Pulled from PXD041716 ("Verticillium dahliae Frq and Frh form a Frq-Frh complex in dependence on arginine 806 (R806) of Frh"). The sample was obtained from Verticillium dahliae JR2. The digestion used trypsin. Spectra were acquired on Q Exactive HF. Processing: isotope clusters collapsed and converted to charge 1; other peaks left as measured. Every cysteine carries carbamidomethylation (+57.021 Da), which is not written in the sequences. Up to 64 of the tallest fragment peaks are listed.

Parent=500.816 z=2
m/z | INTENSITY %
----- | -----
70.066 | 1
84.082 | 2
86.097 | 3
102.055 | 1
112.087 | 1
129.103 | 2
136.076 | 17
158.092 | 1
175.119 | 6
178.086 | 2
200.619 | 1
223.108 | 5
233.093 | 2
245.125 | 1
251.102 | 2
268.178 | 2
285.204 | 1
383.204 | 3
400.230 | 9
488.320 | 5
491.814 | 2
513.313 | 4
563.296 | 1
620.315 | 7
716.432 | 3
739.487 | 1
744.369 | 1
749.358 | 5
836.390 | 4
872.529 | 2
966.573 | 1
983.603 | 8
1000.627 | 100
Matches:
* KRIDIISR (95%)
Explained intensity: 65%
Backbone bonds with an ion: 5 of 7
Neutral mass: 999.617 Da
Order taken from the database: I3-D4
Ions assigned:
- imm(K-NH3), 84.082
- imm(L/I), 86.097
- imm(R-NH3), 112.087
- y1-NH3+, 158.092
- y1+, 175.119
- y2-NH3+, 245.125
- b2-NH3+, 268.178
- b2+, 285.204
- y4+, 488.320
- p-H2O++, 491.814
- b4+, 513.313
- y6+, 716.432
- b6+, 739.487
- y7+, 872.529
- p+, 1000.627